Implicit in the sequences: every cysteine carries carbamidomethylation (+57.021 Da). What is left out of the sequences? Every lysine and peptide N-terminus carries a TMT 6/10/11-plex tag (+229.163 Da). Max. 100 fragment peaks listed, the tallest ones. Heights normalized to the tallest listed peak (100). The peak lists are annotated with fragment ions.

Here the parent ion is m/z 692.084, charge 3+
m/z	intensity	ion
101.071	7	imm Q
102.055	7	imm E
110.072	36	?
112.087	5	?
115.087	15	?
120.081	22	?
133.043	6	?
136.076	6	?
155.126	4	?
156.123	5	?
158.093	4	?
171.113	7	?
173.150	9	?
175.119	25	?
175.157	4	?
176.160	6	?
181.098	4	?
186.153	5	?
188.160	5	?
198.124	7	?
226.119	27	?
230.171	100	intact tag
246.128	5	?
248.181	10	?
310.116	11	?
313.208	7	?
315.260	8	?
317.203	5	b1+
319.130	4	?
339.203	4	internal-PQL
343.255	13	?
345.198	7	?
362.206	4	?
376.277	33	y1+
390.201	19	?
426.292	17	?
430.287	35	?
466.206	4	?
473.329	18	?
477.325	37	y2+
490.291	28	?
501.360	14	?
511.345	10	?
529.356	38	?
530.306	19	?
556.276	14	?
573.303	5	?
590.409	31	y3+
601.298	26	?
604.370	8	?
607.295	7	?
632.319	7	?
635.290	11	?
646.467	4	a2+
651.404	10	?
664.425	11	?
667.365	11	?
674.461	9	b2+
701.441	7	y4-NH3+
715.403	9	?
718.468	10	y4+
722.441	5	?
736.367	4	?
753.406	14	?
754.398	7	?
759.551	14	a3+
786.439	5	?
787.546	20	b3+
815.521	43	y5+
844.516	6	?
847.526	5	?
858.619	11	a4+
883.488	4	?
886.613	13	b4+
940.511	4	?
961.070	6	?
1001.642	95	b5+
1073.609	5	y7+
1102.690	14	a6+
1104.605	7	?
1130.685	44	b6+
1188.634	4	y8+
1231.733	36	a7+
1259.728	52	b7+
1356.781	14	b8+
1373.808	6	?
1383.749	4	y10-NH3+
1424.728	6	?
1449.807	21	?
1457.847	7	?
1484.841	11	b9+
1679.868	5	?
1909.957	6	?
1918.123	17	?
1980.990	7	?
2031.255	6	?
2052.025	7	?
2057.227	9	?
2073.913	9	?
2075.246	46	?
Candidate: SKLVDEEPQLTK
Confidence: 0.99
Modifications: only the fixed ones
Share of listed intensity explained: 44%
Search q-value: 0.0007
Protein match: ATP-binding cassette sub-family F member 2 (ABCF2, Q9UG63)
Organism: Homo sapiens

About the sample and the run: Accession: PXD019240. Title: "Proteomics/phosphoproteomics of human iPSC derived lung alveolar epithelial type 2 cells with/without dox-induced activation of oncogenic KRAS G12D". Sample organism: Homo sapiens. Recorded for this sample: strain: iPSC line with NKX2-1 GFP and SFTPC tdTomato reporters; material: iPSC-derived alveolar epithelial type 2 cells; genotype: doxycycline-inducible KRAS G12D in AAVS1; extract: whole proteome; tmt mix: doxycycline vs vehicle. The peptides come from proteins digested with trypsin. The instrument was Q Exactive HF-X. Charge deconvolution was applied to those fragments whose charge was readable.